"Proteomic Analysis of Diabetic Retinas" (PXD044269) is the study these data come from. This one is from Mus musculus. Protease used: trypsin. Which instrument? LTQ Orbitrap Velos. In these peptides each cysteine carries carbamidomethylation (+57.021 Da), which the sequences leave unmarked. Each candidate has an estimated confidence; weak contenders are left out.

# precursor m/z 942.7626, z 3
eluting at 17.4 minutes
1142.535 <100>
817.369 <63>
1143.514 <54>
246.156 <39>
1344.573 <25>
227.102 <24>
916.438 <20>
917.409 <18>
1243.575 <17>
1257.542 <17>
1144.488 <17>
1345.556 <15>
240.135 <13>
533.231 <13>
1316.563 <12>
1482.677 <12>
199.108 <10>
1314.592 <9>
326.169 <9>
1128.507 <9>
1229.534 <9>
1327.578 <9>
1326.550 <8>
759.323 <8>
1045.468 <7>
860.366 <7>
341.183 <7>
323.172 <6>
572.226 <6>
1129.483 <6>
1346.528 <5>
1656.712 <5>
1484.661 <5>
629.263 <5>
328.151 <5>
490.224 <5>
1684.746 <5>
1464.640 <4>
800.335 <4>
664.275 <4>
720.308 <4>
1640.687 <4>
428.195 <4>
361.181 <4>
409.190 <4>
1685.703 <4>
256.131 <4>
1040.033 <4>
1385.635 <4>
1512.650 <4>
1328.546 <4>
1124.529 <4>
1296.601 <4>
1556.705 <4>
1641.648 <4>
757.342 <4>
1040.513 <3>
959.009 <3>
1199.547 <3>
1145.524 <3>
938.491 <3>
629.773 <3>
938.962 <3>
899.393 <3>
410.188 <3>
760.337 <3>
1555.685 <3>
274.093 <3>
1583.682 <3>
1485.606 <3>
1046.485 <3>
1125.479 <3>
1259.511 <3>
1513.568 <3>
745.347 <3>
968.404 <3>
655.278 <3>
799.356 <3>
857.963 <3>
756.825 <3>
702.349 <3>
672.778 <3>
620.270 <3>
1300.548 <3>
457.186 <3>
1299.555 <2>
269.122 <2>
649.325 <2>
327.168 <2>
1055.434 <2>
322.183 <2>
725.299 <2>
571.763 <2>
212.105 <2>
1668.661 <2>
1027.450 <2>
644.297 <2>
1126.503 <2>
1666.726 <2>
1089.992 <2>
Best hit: DSSSRPETGPNESPAATPEVPTEEDAR (almost certain)
Modifications: none
Molecular formula: C114H180N34O50
Mass error: +2.6 ppm
Matched intensity: 67%
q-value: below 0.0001
Protein match: Retinol-binding protein 3 (Rbp3, P49194)
Taxon: Mus musculus
Matched peaks: y2 246.156, y3 361.181, y4 490.224, y6 720.308, y7 817.369, y7²⁺ 409.190, y8 916.438, y9 1045.468, y10 1142.535, y10²⁺ 571.763, y11 1243.575, y12 1314.592, y13 1385.635, b5 533.231, b7 759.323, b8 860.366, b9 917.409, b11 1128.507, b12 1257.542, b12²⁺ 629.263, b13 1344.573, b13²⁺ 672.778, b15 1512.650, b15²⁺ 756.825, b16 1583.682, b17 1684.746, y7-H2O 799.356, y7-NH3 800.335, y9-H2O 1027.450, y10-H2O 1124.529, y12-H2O 1296.601, y21-H2O²⁺ 1089.992, b9-H2O 899.393, b12-H2O²⁺ 620.270, b13-H2O 1326.550, b13-NH3²⁺ 664.275, b17-H2O 1666.726, a12 1229.534, a13 1316.563, a15 1484.661, a16 1555.685, internal TP 199.108, internal PE 227.102, internal PAA 240.135, internal GPN 269.122, internal PEV 326.169, internal PET 328.151, internal PAAT 341.183